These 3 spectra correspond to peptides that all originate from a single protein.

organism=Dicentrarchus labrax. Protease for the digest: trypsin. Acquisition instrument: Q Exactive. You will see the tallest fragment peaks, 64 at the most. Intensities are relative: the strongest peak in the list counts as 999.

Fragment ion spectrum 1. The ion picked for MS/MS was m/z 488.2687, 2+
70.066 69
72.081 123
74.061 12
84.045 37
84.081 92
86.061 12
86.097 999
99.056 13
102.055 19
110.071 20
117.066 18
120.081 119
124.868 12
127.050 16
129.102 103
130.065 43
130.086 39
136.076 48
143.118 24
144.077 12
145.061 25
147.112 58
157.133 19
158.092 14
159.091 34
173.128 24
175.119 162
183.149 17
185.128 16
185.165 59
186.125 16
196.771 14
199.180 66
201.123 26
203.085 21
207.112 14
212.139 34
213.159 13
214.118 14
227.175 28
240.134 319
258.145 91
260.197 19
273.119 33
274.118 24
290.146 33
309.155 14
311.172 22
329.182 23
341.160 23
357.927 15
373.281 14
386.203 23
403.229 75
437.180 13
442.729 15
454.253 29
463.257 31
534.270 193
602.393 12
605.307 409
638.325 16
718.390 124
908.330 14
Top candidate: GSLLAMLDR, 99%
Peaks accounted for:
y(1)	175.119
y(2)	290.146
y(3)	403.229
y(4)	534.270
y(5)	605.307
y(6)	718.390
b(2)	145.061
b(3)	258.145
y(1)-NH3	158.092
y(2)-NH3	273.119
y(3)-NH3	386.203
b(2)-H2O	127.050
b(3)-H2O	240.134
a(2)	117.066
internal LA-CO	157.133
internal SL-CO	173.128
internal LA	185.128
internal LL-CO	199.180
internal SL	201.123
internal AM	203.085
internal LL	227.175
immonium L/I	86.097

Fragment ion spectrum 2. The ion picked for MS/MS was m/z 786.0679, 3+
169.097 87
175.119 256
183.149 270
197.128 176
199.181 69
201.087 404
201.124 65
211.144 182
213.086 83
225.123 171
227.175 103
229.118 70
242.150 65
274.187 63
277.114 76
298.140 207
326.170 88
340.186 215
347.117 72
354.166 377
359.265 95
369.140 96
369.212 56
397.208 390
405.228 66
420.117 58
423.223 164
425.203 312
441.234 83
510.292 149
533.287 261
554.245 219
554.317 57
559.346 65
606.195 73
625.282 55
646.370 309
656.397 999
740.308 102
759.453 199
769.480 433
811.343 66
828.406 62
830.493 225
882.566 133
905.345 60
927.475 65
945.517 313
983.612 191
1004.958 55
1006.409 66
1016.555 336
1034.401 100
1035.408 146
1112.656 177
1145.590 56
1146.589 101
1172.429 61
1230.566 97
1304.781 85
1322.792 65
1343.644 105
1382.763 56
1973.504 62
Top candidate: GSDC[Carbamidomethyl]WWELPIETLLPAEVLK, 99%
Peaks accounted for:
y(3)	359.265
y(5)	559.346
y(6)	656.397
y(7)	769.480
y(8)	882.566
y(9)	983.612
y(10)	1112.656
y(12)	1322.792
b(4)	420.117
b(5)	606.195
b(8)	1034.401
y(12)-H2O	1304.781
a(8)	1006.409
internal PAE	298.140
internal ELP	340.186
internal PAEV	397.208
internal PIET	441.234
internal PAEVL	510.292
internal PIETL	554.317

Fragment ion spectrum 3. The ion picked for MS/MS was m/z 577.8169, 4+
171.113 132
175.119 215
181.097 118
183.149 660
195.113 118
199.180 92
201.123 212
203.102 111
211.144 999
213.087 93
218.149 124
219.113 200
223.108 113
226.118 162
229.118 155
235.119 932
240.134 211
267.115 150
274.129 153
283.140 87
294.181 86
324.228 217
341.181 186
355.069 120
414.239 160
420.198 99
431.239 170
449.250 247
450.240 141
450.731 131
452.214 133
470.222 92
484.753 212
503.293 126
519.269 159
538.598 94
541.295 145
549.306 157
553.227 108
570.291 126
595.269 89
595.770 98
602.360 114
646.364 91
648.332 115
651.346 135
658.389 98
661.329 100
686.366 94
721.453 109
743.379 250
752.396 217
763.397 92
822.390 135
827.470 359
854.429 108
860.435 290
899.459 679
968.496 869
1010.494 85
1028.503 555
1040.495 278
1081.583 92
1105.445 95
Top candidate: HPTIPDKEVPLLPANHVTMAK, 99%
Peaks accounted for:
y(2)	218.149
y(4)	450.240
y(5)	549.306
y(6)	686.366
y(9)	968.496
y(9)^2	484.753
y(10)	1081.583
y(10)^2	541.295
y(12)^2	646.364
b(2)	235.119
b(4)	449.250
b(6)	661.329
y(2)-NH3	201.123
b(8)-H2O^2	450.731
internal PAN	283.140
internal PLL	324.228
internal PDK	341.181
internal PANH	420.198
internal PDKE	470.222
internal PANHV	519.269

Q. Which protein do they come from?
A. Isoleucine--tRNA ligase, mitochondrial (iars2, A0A8C4GS66).

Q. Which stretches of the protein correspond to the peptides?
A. HPTIPDKEVPLLPANHVTMAK (366-386), GSLLAMLDR (508-516), GSDCWWELPIETLLPAEVLK (561-580).

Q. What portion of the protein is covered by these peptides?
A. Sequence coverage: 50/1039 residues, 5%.